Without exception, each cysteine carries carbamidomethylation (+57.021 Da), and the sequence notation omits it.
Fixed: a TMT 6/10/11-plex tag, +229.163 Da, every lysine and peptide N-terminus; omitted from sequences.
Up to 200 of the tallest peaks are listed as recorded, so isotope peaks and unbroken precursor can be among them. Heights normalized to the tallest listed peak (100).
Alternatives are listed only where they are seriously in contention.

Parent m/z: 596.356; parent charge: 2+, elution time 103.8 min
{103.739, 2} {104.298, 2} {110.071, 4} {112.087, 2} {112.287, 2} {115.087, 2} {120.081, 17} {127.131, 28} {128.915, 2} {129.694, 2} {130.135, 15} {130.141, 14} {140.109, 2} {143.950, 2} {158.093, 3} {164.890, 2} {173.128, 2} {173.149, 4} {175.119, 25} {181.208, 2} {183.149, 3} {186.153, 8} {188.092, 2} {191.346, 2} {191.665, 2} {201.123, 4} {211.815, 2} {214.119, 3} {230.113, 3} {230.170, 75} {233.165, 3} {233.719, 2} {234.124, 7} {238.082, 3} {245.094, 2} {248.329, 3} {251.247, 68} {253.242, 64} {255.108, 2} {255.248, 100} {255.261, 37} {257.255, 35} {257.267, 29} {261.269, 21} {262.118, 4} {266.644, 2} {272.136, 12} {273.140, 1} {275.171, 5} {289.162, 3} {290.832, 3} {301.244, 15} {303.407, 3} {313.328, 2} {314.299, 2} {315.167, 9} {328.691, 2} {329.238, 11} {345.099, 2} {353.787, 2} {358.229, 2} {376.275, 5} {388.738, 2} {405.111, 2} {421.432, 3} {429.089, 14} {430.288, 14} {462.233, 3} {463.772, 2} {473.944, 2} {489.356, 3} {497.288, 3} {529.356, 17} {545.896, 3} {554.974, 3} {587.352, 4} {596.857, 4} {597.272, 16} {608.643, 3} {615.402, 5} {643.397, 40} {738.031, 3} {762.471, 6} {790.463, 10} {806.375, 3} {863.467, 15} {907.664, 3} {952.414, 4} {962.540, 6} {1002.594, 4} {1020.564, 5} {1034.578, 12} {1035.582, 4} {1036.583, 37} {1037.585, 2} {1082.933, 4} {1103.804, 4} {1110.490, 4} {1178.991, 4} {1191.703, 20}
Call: VTVNFINR
Posterior probability: 0.99
Modified residues: only the fixed ones
Elemental formula: C51[13C]4H91N14[15N]O14
Backbone bonds with an ion: 7 of 7
What each peak is: y1 = 175.119, y2 = 289.162, y7 = 863.467, b1 = 329.238, b2 = 430.288, b3 = 529.356, b4 = 643.397, b5 = 790.463, y1-NH3 = 158.093, y2-NH3 = 272.136, y4-NH3++ = 266.644, a1 = 301.244, a4 = 615.402, a5 = 762.471, precursor-H2O++ = 587.352, precursor = 1191.703, int. TVN = 315.167, int. TVNF = 462.233, imm(R-NH3) = 112.087, imm(F) = 120.081, whole tag = 230.170, tag reporter = 127.131, tag reporter = 130.135, tag reporter = 130.141, y2-NH3 13C = 273.140

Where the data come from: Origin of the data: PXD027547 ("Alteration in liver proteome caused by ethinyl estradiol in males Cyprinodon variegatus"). Taxon: Cyprinodon variegatus. Sample details: run type: fraction series; material: liver; sex: male; TMT mix: 5 ethinyl estradiol 100 ng/L pools and 5 solvent control (DMSO) pools; time: 7 days exposure. Proteolytic enzyme: trypsin. Tandem mass spectra were obtained on LTQ Orbitrap Elite.